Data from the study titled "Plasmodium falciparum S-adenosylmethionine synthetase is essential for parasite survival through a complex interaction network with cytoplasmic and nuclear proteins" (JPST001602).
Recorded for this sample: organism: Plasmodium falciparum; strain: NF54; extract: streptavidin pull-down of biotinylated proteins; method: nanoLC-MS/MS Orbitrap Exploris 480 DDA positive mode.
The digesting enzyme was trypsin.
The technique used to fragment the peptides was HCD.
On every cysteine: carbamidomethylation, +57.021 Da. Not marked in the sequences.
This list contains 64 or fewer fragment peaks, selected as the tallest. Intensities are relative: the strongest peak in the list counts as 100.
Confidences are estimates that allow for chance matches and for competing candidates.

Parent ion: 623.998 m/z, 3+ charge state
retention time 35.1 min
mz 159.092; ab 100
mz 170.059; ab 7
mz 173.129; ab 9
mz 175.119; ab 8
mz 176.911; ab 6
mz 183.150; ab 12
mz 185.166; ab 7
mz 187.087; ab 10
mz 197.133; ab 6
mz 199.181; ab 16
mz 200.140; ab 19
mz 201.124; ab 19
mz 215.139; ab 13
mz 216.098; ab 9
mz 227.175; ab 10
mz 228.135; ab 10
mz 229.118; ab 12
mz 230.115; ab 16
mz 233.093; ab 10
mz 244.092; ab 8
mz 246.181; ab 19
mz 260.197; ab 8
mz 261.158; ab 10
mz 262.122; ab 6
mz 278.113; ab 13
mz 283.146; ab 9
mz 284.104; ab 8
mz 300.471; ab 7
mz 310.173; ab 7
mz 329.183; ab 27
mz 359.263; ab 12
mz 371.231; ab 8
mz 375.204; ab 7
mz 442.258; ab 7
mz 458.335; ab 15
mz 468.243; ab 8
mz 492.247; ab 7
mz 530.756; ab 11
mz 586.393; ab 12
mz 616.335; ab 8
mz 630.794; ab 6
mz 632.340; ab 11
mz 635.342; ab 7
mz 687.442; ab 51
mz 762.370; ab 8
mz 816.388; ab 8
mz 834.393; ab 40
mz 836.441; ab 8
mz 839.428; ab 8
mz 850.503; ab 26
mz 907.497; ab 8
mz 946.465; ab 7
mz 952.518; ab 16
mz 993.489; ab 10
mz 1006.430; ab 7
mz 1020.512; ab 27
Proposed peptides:
1) KIENFSDWYTQVIVK | very strong, 99%
Modified residues: none; Calculated mass: 1868.9672 Da; Explained intensity: 53%; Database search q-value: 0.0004; Precursor neutral mass: 1868.972 Da
Peak assignments:
mz 159.092; ab 100; id immonium W
mz 170.059; ab 7; id unassigned
mz 173.129; ab 9; id unassigned
mz 175.119; ab 8; id unassigned
mz 176.911; ab 6; id unassigned
mz 183.150; ab 12; id unassigned
mz 185.166; ab 7; id unassigned
mz 187.087; ab 10; id unassigned
mz 197.133; ab 6; id unassigned
mz 199.181; ab 16; id unassigned
mz 200.140; ab 19; id internal-QV-CO
mz 201.124; ab 19; id unassigned
mz 215.139; ab 13; id unassigned
mz 216.098; ab 9; id internal-EN-CO
mz 227.175; ab 10; id unassigned
mz 228.135; ab 10; id internal-QV
mz 229.118; ab 12; id unassigned
mz 230.115; ab 16; id internal-TQ
mz 233.093; ab 10; id unassigned
mz 244.092; ab 8; id internal-EN
mz 246.181; ab 19; id y(2)
mz 260.197; ab 8; id unassigned
mz 261.158; ab 10; id unassigned
mz 262.122; ab 6; id unassigned
mz 278.113; ab 13; id unassigned
mz 283.146; ab 9; id unassigned
mz 284.104; ab 8; id unassigned
mz 300.471; ab 7; id unassigned
mz 310.173; ab 7; id unassigned
mz 329.183; ab 27; id internal-TQV
mz 359.263; ab 12; id y(3)
mz 371.231; ab 8; id b(3)
mz 375.204; ab 7; id unassigned
mz 442.258; ab 7; id unassigned
mz 458.335; ab 15; id y(4)
mz 468.243; ab 8; id b(4)-NH3
mz 492.247; ab 7; id internal-YTQV
mz 530.756; ab 11; id unassigned
mz 586.393; ab 12; id y(5)
mz 616.335; ab 8; id unassigned
mz 630.794; ab 6; id unassigned
mz 632.340; ab 11; id b(5)
mz 635.342; ab 7; id unassigned
mz 687.442; ab 51; id y(6)
mz 762.370; ab 8; id unassigned
mz 816.388; ab 8; id b(7)-H2O
mz 834.393; ab 40; id b(7)
mz 836.441; ab 8; id unassigned
mz 839.428; ab 8; id unassigned
mz 850.503; ab 26; id y(7)
mz 907.497; ab 8; id unassigned
mz 946.465; ab 7; id unassigned
mz 952.518; ab 16; id unassigned
mz 993.489; ab 10; id unassigned
mz 1006.430; ab 7; id unassigned
mz 1020.512; ab 27; id unassigned